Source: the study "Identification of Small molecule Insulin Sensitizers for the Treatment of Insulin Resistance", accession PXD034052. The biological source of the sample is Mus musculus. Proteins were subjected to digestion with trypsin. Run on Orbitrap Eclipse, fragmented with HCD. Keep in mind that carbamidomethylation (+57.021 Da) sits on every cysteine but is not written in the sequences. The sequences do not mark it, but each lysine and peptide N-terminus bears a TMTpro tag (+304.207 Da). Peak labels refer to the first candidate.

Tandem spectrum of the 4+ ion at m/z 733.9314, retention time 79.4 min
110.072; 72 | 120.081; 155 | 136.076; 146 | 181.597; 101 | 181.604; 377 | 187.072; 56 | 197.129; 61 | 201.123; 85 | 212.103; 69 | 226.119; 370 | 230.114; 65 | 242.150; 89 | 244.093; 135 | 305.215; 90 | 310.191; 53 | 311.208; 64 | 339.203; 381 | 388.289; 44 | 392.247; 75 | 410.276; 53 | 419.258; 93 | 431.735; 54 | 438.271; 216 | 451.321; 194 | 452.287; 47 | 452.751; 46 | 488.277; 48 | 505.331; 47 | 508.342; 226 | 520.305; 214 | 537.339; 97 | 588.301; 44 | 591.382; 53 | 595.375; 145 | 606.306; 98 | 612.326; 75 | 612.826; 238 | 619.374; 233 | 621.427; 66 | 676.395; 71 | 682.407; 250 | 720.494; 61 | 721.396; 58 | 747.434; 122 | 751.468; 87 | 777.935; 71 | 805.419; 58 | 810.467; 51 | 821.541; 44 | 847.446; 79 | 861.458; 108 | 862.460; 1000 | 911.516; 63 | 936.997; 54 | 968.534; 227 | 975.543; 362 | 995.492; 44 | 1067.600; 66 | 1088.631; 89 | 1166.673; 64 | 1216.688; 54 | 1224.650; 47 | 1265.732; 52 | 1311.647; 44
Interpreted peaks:
m/z 451.32: y1 +K
m/z 508.34: y2 +G
m/z 595.38: y3 +S
m/z 682.41: y4 +S
m/z 810.47: y5 +Q
m/z 911.52: y6 +T
m/z 968.53: y7 +G
m/z 1067.60: y8 +V
m/z 1166.67: y9 +V
m/z 1265.73: y10 +V
m/z 419.26: b1 +N
m/z 520.31: b2 +T
m/z 619.37: b3 +V
m/z 676.40: b4 +G
m/z 747.43: b5 +A
m/z 862.46: b6 +D
m/z 975.54: b7 +I
m/z 1088.63: b8 +I
m/z 1216.69: b9 +Q
m/z 591.38: a3
m/z 187.07: int. AD
m/z 201.12: int. TV
m/z 212.10: int. TQ-H2O
m/z 226.12: int. PQ
m/z 230.11: int. TQ
m/z 242.15: int. IQ
m/z 244.09: int. GAD
m/z 339.20: int. QLP
m/z 438.27: int. PQIV
m/z 452.29: int. IQLP
m/z 537.34: int. PQIVV
m/z 305.22: tag ion
Candidates: {"NTVGADIIQLPQIVVVGTQSSGK": "99%"}
Mass error: +2.5 ppm
Cleavages seen: 19 of 22
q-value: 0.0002
Protein match: Dynamin-1-like protein (Dnm1l, Q8K1M6)
Protein's organism: Mus musculus